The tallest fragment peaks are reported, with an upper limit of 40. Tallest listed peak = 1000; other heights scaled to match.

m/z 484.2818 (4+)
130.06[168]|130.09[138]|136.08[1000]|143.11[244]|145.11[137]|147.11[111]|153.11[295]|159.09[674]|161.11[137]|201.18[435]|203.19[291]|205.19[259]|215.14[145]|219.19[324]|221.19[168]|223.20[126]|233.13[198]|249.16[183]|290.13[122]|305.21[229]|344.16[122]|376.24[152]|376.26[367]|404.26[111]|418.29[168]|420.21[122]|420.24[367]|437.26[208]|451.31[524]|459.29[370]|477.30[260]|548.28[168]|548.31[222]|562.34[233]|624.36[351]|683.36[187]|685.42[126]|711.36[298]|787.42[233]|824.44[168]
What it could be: {"(itraq8)-ATFYLNVLEQK(itraq8)": 0.99}
Formula: C76[13C]14H144N20[15N]2O24; Calculated monoisotopic mass: 1933.1134 Da; Mass error: -7.9 ppm; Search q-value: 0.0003; From protein: Coatomer subunit gamma (COPG1, A0ABI7WWC1); Location: 528-538; Taxon: Felis catus
Peaks accounted for:
mz,ion
136.08,imm. Y
451.31,y1
459.29,b2-H2O
376.26,b1
624.36,b3
477.30,b2
562.34,y2-NH3
787.42,b4
305.21,cleaved tag

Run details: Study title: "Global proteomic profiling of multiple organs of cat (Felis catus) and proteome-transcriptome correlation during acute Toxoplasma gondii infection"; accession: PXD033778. Derived from Felis catus. Protein cleavage by trypsin. MS/MS acquired on TripleTOF 5600.